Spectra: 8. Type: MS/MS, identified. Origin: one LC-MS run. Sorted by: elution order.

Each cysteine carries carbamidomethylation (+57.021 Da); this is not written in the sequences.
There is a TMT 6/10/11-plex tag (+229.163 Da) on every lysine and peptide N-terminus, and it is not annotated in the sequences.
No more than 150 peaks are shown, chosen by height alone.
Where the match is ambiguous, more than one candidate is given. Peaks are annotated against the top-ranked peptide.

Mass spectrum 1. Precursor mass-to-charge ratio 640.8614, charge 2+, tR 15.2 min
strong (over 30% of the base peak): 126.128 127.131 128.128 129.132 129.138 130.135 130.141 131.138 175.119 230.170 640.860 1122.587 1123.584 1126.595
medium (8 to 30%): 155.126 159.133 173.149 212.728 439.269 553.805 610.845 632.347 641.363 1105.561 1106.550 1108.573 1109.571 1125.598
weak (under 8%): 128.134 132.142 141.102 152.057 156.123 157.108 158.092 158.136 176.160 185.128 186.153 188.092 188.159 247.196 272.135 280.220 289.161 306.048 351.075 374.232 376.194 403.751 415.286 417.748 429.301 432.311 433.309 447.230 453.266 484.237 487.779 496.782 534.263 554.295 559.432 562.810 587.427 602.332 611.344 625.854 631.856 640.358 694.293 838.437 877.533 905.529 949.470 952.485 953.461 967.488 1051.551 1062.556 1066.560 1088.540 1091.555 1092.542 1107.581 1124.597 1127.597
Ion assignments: 126.128 [reporter] | 127.131 [reporter] | 128.128 [reporter] | 128.134 [reporter] | 129.132 [reporter] | 129.138 [reporter] | 130.135 [reporter] | 130.141 [reporter] | 131.138 [reporter] | 132.142 [reporter 13C] | 157.108 [y1-H2O+] | 158.092 [y1-NH3+] | 175.119 [y1+] | 230.170 [cleaved tag] | 272.135 [y2-NH3+] | 289.161 [y2+] | 376.194 [y3+] | 447.230 [y4+] | 453.266 [b4++] | 487.779 [b5-H2O++] | 496.782 [b5++] | 534.263 [y5+] | 553.805 [b6++] | 559.432 [a1+] | 587.427 [b1+] | 631.856 [parent-H2O++] | 632.347 [parent-NH3++] | 640.860 [parent++] | 641.363 [parent++ 13C] | 694.293 [y6+] | 877.533 [a4+] | 905.529 [b4+]
Putative peptide: KCSASNR
P(correct): 99%
Mods: only the fixed ones | Formula: C46[13C]8H95N15[15N]2O16S

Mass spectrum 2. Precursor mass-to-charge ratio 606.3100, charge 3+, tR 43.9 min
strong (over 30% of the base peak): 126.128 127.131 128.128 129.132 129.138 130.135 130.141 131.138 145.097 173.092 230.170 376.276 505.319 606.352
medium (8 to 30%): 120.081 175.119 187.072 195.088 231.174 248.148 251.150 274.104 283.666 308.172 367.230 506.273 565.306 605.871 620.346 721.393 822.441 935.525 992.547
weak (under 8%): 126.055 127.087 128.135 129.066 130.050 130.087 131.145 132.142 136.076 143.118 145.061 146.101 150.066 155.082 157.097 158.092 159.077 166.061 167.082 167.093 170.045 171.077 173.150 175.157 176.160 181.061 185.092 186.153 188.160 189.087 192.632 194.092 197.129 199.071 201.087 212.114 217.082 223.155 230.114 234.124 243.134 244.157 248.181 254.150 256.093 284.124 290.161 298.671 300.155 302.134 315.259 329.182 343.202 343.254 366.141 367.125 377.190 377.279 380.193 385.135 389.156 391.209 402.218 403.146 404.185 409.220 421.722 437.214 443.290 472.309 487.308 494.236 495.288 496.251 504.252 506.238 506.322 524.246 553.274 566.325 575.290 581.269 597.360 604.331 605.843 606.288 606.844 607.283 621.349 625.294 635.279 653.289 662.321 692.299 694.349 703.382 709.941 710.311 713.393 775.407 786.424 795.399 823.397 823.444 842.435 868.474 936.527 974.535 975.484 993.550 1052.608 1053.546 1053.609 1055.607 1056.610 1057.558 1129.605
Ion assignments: 120.081 [imm. F] | 126.128 [reporter] | 127.131 [reporter] | 128.128 [reporter] | 128.135 [reporter] | 129.132 [reporter] | 129.138 [reporter] | 130.135 [reporter] | 130.141 [reporter] | 131.138 [reporter] | 131.145 [reporter] | 132.142 [reporter 13C] | 158.092 [y1-NH3+] | 175.119 [y1+] | 230.170 [cleaved tag] | 231.174 [cleaved tag 13C] | 248.148 [b2++] | 283.666 [b3++] | 367.230 [b1+] | 421.722 [b5++] | 495.288 [b2+] | 504.252 [y4+] | 566.325 [b3+] | 575.290 [y5+] | 662.321 [y6+] | 713.393 [b4+] | 775.407 [y7+] | 842.435 [b5+] | 975.484 [y9+]
Putative peptide: HQAFEAELSANQSR
P(correct): 90%
Mods: only the fixed ones | Formula: C74[13C]4H122N23[15N]O26

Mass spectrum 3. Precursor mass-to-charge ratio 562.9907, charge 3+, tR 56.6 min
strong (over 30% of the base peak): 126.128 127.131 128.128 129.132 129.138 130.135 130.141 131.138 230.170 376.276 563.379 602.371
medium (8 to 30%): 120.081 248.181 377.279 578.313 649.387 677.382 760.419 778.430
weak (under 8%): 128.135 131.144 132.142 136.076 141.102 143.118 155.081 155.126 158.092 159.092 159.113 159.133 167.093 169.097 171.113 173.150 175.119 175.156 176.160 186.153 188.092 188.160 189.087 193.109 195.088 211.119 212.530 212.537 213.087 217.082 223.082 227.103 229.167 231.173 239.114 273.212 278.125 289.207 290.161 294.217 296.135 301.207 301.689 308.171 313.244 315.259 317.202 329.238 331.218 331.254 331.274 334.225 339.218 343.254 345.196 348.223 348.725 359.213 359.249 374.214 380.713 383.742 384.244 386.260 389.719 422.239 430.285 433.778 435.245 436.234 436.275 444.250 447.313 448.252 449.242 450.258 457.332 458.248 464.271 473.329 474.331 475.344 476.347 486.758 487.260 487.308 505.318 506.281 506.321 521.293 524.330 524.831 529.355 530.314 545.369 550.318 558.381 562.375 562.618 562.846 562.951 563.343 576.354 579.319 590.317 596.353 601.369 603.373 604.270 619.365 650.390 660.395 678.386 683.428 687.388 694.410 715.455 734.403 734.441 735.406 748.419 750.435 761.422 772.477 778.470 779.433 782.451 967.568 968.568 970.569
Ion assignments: 120.081 [imm. F] | 126.128 [reporter] | 127.131 [reporter] | 128.128 [reporter] | 128.135 [reporter] | 129.132 [reporter] | 129.138 [reporter] | 130.135 [reporter] | 130.141 [reporter] | 131.138 [reporter] | 131.144 [reporter] | 132.142 [reporter 13C] | 143.118 [internal GL-CO] | 167.093 [internal HG-CO] | 171.113 [internal GL] | 195.088 [internal HG] | 211.119 [internal TH-CO] | 227.103 [internal PE] | 230.170 [cleaved tag] | 231.173 [cleaved tag 13C] | 239.114 [internal TH] | 278.125 [internal THG-H2O] | 289.207 [a1+] | 296.135 [internal THG] | 301.689 [y3++] | 308.171 [internal HGL] | 317.202 [b1+] | 359.249 [y1-NH3+] | 376.276 [y1+] | 377.279 [y1+ 13C] | 436.275 [a2+] | 449.242 [b7-H2O++] | 458.248 [b7++] | 464.271 [b2+] | 486.758 [b8++] | 487.260 [b8++ 13C] | 487.308 [y2-H2O+] | 505.318 [y2+] | 506.321 [y2+ 13C] | 521.293 [b3+] | 550.318 [a4+] | 578.313 [b4+] | 579.319 [b4+ 13C] | 602.371 [y3+] | 603.373 [y3+ 13C] | 649.387 [a5+] | 650.390 [a5+ 13C] | 677.382 [b5+] | 678.386 [b5+ 13C] | 715.455 [y4+] | 750.435 [a6+] | 760.419 [b6-H2O+] | 761.422 [b6-H2O+ 13C] | 772.477 [y5+] | 778.430 [b6+] | 779.433 [b6+ 13C]
Putative peptide: SFGGVTHGLPEK
P(correct): 99%
Mods: only the fixed ones | Formula: C71[13C]8H125N17[15N]2O21

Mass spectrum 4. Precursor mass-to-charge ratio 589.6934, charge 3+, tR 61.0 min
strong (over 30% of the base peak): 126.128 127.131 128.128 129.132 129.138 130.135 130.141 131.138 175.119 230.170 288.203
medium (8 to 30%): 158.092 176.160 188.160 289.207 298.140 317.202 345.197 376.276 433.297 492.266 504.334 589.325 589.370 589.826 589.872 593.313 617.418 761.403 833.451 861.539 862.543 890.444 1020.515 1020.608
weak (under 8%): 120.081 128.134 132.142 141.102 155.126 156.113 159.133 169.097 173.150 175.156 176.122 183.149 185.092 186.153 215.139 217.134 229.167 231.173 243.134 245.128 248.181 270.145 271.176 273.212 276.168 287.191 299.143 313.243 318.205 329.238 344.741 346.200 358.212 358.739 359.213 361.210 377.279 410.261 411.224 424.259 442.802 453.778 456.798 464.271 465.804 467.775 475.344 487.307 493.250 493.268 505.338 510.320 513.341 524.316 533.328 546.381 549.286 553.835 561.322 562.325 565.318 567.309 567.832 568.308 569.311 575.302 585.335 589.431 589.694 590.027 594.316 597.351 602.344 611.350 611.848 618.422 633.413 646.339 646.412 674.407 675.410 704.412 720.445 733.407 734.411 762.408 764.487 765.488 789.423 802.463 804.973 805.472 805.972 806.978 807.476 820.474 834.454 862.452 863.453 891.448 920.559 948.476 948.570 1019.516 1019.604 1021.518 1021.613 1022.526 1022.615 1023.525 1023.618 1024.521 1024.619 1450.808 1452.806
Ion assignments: 126.128 [reporter] | 127.131 [reporter] | 128.128 [reporter] | 128.134 [reporter] | 129.132 [reporter] | 129.138 [reporter] | 130.135 [reporter] | 130.141 [reporter] | 131.138 [reporter] | 132.142 [reporter 13C] | 230.170 [cleaved tag] | 231.173 [cleaved tag 13C] | 361.210 [b1+] | 376.276 [y1+] | 377.279 [y1+ 13C] | 424.259 [b3++] | 433.297 [y2+] | 467.775 [b4++] | 524.316 [b5++] | 546.381 [y3+] | 567.832 [b6++] | 589.694 [parent+++] | 590.027 [parent+++ 13C] | 602.344 [b7-H2O++] | 611.350 [b7++] | 611.848 [b7++ 13C] | 633.413 [y4+] | 720.445 [y5+] | 920.559 [y7+]
Putative peptide: MKESLSSIGK
P(correct): 90%
Mods: only the fixed ones | Formula: C69[13C]12H142N15[15N]3O22S
Probable second peptide in the scan: DFTPAELR (2+), giving 175.119 [y1+] | 288.203 [y2+] | 492.266 [b2+] | 585.335 [y5+] | 593.313 [b3+] | 761.403 [b5+] | 833.451 [y7+] | 890.444 [b6+]

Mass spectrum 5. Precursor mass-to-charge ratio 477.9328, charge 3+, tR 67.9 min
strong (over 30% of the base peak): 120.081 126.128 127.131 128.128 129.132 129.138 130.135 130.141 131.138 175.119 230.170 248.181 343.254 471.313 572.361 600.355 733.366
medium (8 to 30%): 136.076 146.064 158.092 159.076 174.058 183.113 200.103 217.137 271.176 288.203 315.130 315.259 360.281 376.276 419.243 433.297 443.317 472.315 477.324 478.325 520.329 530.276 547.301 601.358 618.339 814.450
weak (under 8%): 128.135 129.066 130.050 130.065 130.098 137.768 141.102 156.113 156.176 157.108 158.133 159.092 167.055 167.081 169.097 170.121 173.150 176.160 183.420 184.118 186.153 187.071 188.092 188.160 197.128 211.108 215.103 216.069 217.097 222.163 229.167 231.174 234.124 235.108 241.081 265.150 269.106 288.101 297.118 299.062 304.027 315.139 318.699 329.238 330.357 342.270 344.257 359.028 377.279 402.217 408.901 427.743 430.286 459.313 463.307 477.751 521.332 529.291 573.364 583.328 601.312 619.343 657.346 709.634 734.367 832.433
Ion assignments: 126.128 [reporter] | 127.131 [reporter] | 128.128 [reporter] | 128.135 [reporter] | 129.132 [reporter] | 129.138 [reporter] | 130.135 [reporter] | 130.141 [reporter] | 131.138 [reporter] | 157.108 [y1-H2O+] | 158.092 [y1-NH3+] | 159.076 [internal DA-CO] | 175.119 [y1+] | 187.071 [internal DA] | 200.103 [internal AQ] | 215.103 [internal VD] | 230.170 [cleaved tag] | 231.174 [cleaved tag 13C] | 271.176 [y2-NH3+] | 288.203 [y2+] | 315.130 [internal DAQ] | 315.259 [a1+] | 343.254 [b1+] | 344.257 [b1+ 13C] | 402.217 [y3-NH3+] | 419.243 [y3+] | 443.317 [a2+] | 471.313 [b2+] | 472.315 [b2+ 13C] | 529.291 [y4-H2O+] | 530.276 [y4-NH3+] | 547.301 [y4+] | 572.361 [a3+] | 573.364 [a3+ 13C] | 583.328 [b3-NH3+] | 600.355 [b3+] | 601.312 [y5-NH3+] | 601.358 [b3+ 13C] | 618.339 [y5+] | 619.343 [y5+ 13C] | 733.366 [y6+] | 734.367 [y6+ 13C] | 814.450 [b5+] | 832.433 [y7+]
Putative peptide: IQEVDAQMLR
P(correct): 99%
Mods: only the fixed ones | Formula: C58[13C]4H107N16[15N]O19S

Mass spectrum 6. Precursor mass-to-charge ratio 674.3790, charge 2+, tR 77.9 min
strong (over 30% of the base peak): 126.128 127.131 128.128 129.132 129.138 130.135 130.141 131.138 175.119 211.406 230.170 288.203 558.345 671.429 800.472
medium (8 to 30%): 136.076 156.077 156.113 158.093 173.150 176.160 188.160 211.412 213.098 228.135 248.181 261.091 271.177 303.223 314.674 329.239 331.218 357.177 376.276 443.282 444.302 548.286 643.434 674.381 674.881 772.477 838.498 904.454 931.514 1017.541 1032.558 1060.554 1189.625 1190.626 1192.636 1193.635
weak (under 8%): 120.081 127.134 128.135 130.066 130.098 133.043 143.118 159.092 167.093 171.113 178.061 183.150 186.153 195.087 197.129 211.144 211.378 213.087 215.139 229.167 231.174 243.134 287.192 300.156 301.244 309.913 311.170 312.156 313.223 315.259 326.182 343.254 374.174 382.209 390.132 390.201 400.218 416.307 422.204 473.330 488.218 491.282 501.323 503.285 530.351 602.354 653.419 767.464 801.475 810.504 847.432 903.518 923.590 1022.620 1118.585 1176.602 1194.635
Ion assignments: 126.128 [reporter] | 127.131 [reporter] | 127.134 [reporter] | 128.128 [reporter] | 128.135 [reporter] | 129.132 [reporter] | 129.138 [reporter] | 130.135 [reporter] | 130.141 [reporter] | 131.138 [reporter] | 143.118 [internal LG-CO] | 158.093 [y1-NH3+] | 171.113 [internal LG] | 175.119 [y1+] | 215.139 [internal LE-CO] | 228.135 [internal LGG] | 230.170 [cleaved tag] | 231.174 [cleaved tag 13C] | 243.134 [internal LE] | 261.091 [internal EM] | 271.177 [y2-NH3+] | 288.203 [y2+] | 300.156 [internal GLE] | 303.223 [a1+] | 331.218 [b1+] | 357.177 [internal GGLE] | 374.174 [internal LEM] | 390.132 [internal EME] | 400.218 [y3-NH3+] | 416.307 [a2+] | 444.302 [b2+] | 473.330 [a3+] | 501.323 [b3+] | 530.351 [a4+] | 548.286 [y4+] | 558.345 [b4+] | 643.434 [a5+] | 653.419 [b5-H2O+] | 671.429 [b5+] | 674.381 [parent++] | 674.881 [parent++ 13C] | 772.477 [a6+] | 800.472 [b6+] | 801.475 [b6+ 13C] | 847.432 [y7+] | 903.518 [a7+] | 904.454 [y8+] | 931.514 [b7+] | 1017.541 [y9+] | 1032.558 [a8+] | 1060.554 [b8+]
Putative peptide: TLGGLEMELR
P(correct): 99%
Mods: only the fixed ones | Formula: C55[13C]4H103N14[15N]O18S

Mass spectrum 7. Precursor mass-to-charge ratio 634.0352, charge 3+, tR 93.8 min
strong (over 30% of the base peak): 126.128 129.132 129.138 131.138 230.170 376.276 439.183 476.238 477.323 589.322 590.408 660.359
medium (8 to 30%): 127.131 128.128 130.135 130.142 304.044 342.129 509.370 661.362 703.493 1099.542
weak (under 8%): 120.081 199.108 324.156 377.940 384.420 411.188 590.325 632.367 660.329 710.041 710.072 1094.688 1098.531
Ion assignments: 126.128 [reporter] | 127.131 [reporter] | 128.128 [reporter] | 129.132 [reporter] | 129.138 [reporter] | 130.135 [reporter] | 130.142 [reporter] | 131.138 [reporter] | 230.170 [cleaved tag] | 324.156 [internal PPE] | 342.129 [internal PED] | 376.276 [y1+] | 439.183 [internal PPED] | 476.238 [b2+] | 477.323 [y2+] | 589.322 [b3+] | 590.325 [b3+ 13C] | 590.408 [y3+] | 632.367 [a4+] | 660.359 [b4+] | 661.362 [b4+ 13C] | 703.493 [y4+] | 1098.531 [b8+]
Putative peptide: MDLAPPEDVLLTK
P(correct): 99%
Mods: only the fixed ones | Formula: C80[13C]8H148N16[15N]2O25S

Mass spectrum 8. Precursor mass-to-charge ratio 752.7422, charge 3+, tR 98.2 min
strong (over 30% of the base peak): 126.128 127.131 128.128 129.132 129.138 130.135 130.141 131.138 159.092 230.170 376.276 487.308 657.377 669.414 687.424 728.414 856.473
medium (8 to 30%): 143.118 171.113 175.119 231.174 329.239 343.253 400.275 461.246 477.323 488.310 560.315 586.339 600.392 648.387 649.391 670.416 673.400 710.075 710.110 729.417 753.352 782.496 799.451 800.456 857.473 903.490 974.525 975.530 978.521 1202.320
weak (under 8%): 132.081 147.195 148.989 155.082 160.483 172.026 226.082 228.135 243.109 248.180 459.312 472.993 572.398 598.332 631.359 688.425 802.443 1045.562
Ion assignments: 126.128 [reporter] | 127.131 [reporter] | 128.128 [reporter] | 129.132 [reporter] | 129.138 [reporter] | 130.135 [reporter] | 130.141 [reporter] | 131.138 [reporter] | 175.119 [y1+] | 230.170 [cleaved tag] | 231.174 [cleaved tag 13C] | 343.253 [b1+] | 461.246 [y4+] | 560.315 [y5+] | 586.339 [b3+] | 657.377 [b4+] | 673.400 [y6+] | 728.414 [b5+] | 729.417 [b5+ 13C] | 799.451 [b6+] | 800.456 [b6+ 13C] | 802.443 [y7+] | 856.473 [b7+] | 857.473 [b7+ 13C] | 903.490 [y8+] | 974.525 [y9+] | 975.530 [y9+ 13C] | 1045.562 [y10+]
Putative peptide: LNEAAAGLNQAATELVQASR
P(correct): 99%
Mods: only the fixed ones | Formula: C92[13C]4H163N28[15N]O33

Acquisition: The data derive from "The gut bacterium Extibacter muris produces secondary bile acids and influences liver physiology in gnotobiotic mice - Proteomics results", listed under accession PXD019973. This one is from Mus musculus. The sample: material: liver. Proteolytic enzyme: trypsin. MS used: Q Exactive HF.